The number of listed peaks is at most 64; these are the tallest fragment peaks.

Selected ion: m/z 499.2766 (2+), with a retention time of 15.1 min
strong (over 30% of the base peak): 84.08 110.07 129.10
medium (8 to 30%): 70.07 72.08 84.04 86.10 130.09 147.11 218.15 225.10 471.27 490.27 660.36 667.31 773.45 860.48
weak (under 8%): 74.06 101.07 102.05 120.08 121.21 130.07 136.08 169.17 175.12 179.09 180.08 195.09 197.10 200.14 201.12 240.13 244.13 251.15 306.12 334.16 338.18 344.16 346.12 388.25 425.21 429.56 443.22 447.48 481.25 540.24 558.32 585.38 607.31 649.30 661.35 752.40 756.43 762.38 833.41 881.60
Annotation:
y1+ +K	147.11
y2+ +A	218.15
y4+ +GL	388.25
y7+ +SGQ	660.36
y8+ +L	773.45
y9+ +S	860.48
b2+ +HS	225.10
b3+ +L	338.18
b4+ +S	425.21
b7+ +GQG	667.31
b7++	334.16
y1-H2O+	129.10
y1-NH3+	130.09
y2-H2O+	200.14
y2-NH3+	201.12
y8-NH3+	756.43
b7-H2O+	649.30
b8-H2O+	762.38
b9-H2O+	833.41
a2+	197.10
prec-H2O++	490.27
imm. Q-NH3	84.04
imm. K-NH3	84.08
imm. L/I	86.10
imm. Q	101.07
imm. H	110.07
Possible sequences:
1. HSLSGQGLAK - 99%
PTMs: none; Theoretical neutral mass: 996.5352 Da; Mass error: +3.4 ppm; Share of listed intensity explained: 79%; Protein: PICALM (MEDL_50572, A0A8S3U662); Species: Mytilus edulis; Neutral mass: 996.539 Da; Residues whose order the peaks leave open: G5-Q6

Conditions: The material is from Mytilus edulis. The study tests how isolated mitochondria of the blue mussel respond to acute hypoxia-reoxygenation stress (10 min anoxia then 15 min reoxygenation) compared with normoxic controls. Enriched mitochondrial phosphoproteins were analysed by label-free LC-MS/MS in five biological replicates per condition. The sample: material: digestive gland mitochondria; extract: phosphoprotein enrichment; treatment: normoxic control. Peptides were generated by digestion with trypsin. Tandem mass spectra were obtained on Q Exactive.